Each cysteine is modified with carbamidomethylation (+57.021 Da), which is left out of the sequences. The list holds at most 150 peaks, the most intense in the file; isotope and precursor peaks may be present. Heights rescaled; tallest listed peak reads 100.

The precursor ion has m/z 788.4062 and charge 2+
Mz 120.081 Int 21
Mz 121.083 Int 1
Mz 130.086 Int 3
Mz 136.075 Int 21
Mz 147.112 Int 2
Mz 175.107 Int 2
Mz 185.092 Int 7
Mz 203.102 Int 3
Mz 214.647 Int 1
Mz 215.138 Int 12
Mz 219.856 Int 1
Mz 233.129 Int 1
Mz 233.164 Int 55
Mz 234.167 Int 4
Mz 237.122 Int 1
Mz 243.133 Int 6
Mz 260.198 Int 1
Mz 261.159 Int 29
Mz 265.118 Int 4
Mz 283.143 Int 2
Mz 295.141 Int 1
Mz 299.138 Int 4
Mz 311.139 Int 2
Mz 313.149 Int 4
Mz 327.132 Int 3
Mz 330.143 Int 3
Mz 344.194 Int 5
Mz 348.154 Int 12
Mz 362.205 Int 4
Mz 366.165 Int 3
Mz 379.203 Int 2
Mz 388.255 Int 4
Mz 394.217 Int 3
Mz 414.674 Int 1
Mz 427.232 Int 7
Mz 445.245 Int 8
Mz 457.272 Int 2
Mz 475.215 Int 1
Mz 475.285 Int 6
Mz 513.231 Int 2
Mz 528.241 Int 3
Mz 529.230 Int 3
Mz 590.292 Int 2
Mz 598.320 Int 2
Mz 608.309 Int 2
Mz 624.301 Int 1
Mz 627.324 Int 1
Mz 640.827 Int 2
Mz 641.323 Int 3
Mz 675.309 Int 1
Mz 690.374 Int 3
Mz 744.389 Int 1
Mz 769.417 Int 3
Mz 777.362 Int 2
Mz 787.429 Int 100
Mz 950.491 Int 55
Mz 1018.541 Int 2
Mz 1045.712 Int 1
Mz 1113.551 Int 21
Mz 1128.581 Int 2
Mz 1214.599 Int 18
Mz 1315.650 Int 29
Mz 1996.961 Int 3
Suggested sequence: FITTYYPSQSGALK - confident
Modified residues: none; Formula: C74H110N16O22; Calculated monoisotopic mass: 1574.7981 Da; Intensity explained: 71%; Backbone bonds with an ion: 10 of 13; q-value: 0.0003; Neutral mass: 1574.798 Da; Order taken from the database: F1-I2, S8-Q9, G11-A12
Fragment matches:
m/z 950.491: y9
m/z 233.164: a2
m/z 261.159: b2
m/z 1315.650: y12
m/z 120.081: imm F
m/z 136.075: imm Y
m/z 1113.551: y10
m/z 1214.599: y11
m/z 215.138: int. IT
m/z 348.154: int. YPS
m/z 445.245: b4-H2O
m/z 185.092: int. PS
m/z 475.285: y5
m/z 344.194: b3-H2O
m/z 299.138: int. YY-CO
m/z 234.167: a2 13C
m/z 265.118: int. TY
m/z 362.205: b3
m/z 388.255: y4
m/z 313.149: int. PSQ
m/z 203.102: int. TT
m/z 130.086: y1-NH3
m/z 394.217: y8 2+
m/z 330.143: int. YPS-H2O
m/z 327.132: int. YY
m/z 690.374: y7
m/z 366.165: int. TTY
m/z 528.241: int. PSQSGA
m/z 529.230: int. TTYY
m/z 769.417: y8-H2O
m/z 175.107: int. TT-CO
m/z 457.272: y5-H2O
m/z 147.112: y1
m/z 608.309: b5-H2O
m/z 260.198: y2
m/z 237.122: int. TY-CO
m/z 121.083: imm F 13C
m/z 295.141: int. PSQ-H2O

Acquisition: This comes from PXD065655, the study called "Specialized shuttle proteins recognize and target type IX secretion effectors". This sample is of Flavobacterium johnsoniae origin. Sample conditions: strain: CJ1827 (streptomycin-resistant derivative of ATCC 17061); material: cell lysate; medium: Casitone Yeast Extract (CYE); extract: anti-GFP co-immunoprecipitation after DSSO cross-linking. enzyme=trypsin. Which instrument? Q Exactive Plus. Processing: isotope clusters collapsed and converted to charge 1; other peaks left as measured.